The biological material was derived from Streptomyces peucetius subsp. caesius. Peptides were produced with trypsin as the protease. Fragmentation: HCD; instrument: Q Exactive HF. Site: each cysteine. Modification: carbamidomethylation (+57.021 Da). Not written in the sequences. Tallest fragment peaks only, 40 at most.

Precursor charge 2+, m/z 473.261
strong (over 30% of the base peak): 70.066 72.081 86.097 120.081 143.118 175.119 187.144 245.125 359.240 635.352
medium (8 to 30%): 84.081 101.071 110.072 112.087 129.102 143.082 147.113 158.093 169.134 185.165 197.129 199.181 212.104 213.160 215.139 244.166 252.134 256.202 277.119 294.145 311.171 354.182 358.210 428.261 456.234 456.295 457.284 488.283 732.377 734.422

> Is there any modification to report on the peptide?
Negative.

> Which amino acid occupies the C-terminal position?
R, arginine.

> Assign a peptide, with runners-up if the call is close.
1. NPVFEALR: almost certain, 99%

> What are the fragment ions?
mz,ion
70.066,imm P
72.081,imm V
86.097,imm L/I
112.087,imm R-NH3
120.081,imm F
158.093,y_1-NH3
169.134,internal PV-CO
175.119,y_1
197.129,internal PV
212.104,b_2
277.119,internal FE
294.145,b_3-NH3
311.171,b_3
359.240,y_3
488.283,y_4
635.352,y_5
734.422,y_6

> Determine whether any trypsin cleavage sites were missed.
Count: 0.